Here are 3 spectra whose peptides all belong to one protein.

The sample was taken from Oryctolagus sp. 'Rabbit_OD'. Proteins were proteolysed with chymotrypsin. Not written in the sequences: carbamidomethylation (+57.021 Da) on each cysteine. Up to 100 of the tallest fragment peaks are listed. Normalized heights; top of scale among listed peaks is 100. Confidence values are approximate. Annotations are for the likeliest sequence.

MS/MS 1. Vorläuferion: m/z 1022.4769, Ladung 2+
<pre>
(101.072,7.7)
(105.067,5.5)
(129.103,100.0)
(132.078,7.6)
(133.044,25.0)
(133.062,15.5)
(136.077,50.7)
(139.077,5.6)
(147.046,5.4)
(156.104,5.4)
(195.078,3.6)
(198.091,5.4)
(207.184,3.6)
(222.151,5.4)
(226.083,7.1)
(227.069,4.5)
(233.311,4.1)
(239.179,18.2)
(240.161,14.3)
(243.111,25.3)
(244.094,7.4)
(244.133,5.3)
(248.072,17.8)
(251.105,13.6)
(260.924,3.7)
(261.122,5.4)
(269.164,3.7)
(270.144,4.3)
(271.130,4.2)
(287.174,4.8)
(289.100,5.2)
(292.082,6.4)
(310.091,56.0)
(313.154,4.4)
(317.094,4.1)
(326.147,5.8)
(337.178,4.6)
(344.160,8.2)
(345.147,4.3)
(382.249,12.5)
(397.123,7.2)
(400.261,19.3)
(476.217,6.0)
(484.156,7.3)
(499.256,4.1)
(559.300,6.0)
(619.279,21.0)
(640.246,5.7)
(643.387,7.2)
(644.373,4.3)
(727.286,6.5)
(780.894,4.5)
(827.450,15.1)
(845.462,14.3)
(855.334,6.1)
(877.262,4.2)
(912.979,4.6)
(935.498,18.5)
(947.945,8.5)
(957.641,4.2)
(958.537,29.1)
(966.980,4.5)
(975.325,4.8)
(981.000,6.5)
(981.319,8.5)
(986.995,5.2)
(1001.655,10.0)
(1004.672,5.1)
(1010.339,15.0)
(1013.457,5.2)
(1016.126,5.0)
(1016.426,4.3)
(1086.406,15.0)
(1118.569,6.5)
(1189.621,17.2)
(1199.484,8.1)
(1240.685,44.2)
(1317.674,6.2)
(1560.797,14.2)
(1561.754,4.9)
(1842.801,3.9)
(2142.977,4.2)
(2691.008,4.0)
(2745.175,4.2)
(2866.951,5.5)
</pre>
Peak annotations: 310.09: y2, 958.54: b9, 133.04: immonium C(cam), 400.26: b4, 1189.62: b11, 827.45: b8-H2O, 1086.41: y11, 845.46: b8, 1560.80: b16, 382.25: b4-H2O, 947.95: b19(2+), 1199.48: y12, 484.16: y4, 397.12: y3, 643.39: b6, 1118.57: b10, 727.29: y7, 292.08: y2-H2O, 1317.67: b13, 855.33: y9, 640.25: y6, 244.13: int SGV, 1013.46: p-H2O(2+), 289.10: int CAG, 287.17: b3, 780.89: b16(2+), 270.14: b3-NH3, 269.16: b3-H2O
Top hit: GTKIKDAMICAGASGVSSCM
Estimated probability: 99%

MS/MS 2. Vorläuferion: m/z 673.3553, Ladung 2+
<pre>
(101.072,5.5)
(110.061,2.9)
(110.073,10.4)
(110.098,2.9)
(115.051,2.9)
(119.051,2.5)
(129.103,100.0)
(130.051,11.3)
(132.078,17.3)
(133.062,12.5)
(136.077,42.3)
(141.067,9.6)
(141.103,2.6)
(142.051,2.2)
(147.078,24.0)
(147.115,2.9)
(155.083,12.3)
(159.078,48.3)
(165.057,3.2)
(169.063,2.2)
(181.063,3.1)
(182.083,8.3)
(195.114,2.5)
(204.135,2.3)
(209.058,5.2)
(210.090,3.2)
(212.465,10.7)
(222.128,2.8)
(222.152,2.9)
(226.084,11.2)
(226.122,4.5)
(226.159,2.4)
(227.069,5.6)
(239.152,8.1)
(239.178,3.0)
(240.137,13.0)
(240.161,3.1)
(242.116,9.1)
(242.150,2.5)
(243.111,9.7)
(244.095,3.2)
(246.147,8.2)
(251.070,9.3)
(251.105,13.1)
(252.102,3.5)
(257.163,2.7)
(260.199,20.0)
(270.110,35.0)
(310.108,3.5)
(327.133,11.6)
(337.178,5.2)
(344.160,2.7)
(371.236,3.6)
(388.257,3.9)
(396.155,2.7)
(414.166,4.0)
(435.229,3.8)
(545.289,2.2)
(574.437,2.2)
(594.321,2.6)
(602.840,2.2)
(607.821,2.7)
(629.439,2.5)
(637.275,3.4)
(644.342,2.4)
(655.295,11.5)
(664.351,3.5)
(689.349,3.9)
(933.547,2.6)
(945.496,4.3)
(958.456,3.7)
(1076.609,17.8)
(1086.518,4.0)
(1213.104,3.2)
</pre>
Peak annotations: 270.11: b2, 260.20: y2, 1076.61: y10, 327.13: b3, 242.12: a2, 101.07: immonium Q, 414.17: b4, 1086.52: b10, 388.26: y3, 958.46: b9, 371.24: y3-NH3, 252.10: b2-H2O, 664.35: p-H2O(2+), 310.11: b3-NH3, 396.16: b4-H2O, 594.32: y11-NH3(2+), 629.44: y5, 602.84: y11(2+), 142.05: b1
Top hit: [Delta:H(2)C(2)]-DQGSSSEKIQKL
Estimated probability: 85%

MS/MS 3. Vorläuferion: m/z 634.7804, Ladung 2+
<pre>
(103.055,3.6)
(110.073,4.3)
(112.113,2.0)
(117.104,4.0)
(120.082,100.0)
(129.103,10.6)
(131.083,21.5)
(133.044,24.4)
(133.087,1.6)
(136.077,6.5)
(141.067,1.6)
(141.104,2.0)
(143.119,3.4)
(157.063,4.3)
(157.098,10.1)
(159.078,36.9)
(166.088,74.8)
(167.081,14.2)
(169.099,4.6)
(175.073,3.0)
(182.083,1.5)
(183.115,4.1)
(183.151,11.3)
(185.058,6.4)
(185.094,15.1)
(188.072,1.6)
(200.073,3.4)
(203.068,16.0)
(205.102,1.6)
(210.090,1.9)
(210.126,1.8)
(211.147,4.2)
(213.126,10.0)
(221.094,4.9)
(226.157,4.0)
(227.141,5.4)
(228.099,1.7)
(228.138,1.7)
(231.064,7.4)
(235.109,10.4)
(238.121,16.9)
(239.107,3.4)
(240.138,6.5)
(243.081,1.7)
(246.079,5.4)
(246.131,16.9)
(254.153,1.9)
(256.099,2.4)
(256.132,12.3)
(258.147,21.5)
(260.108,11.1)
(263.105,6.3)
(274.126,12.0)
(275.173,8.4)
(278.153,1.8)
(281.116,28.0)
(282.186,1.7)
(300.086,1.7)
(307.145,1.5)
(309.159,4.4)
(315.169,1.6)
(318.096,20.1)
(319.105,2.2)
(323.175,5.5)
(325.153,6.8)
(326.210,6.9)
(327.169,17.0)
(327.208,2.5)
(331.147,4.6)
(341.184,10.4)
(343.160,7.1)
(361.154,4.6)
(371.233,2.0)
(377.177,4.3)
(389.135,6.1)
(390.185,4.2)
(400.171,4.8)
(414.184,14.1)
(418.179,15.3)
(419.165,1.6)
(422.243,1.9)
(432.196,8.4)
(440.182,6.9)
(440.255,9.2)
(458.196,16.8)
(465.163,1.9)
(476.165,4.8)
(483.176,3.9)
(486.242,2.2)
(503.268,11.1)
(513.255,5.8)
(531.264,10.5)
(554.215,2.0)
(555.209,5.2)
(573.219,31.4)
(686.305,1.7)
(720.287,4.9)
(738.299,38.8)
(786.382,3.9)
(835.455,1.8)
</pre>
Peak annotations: 120.08: immonium F, 166.09: y1, 738.30: y7, 159.08: b2, 573.22: int PSASDD, 281.12: y2, 133.04: immonium C(cam), 258.15: b3, 131.08: a2, 318.10: int SDD, 238.12: int PSA-H2O, 246.13: int CL-CO, 203.07: int SD, 418.18: b4, 185.09: int PS, 167.08: int PS-H2O, 256.13: int PSA, 274.13: int CL, 183.15: int LP-CO, 260.11: int VC, 503.27: a5, 531.26: b5, 157.10: int PS-CO, 231.06: int DD, 240.14: b3-H2O, 185.06: int SD-H2O, 263.11: y2-H2O, 389.14: int ASDD, 513.26: b5-H2O, 720.29: y7-H2O, 400.17: b4-H2O, 331.15: int AVC, 390.19: a4, 211.15: int LP, 786.38: b8, 483.18: y4, 175.07: int SD-CO, 554.22: y5, 465.16: y4-H2O, 300.09: int SDD-H2O, 141.07: b2-H2O
Top hit: SAVCLPSASDDF
Estimated probability: 99%

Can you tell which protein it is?
Chymotrypsinogen A (P00766, Bos taurus).

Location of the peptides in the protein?
DQGSSSEKIQKL (72-83), SAVCLPSASDDF (119-130), GTKIKDAMICAGASGVSSCM (173-192).

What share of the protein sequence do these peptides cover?
The coverage comes to 44 of 245 residues, or 18%.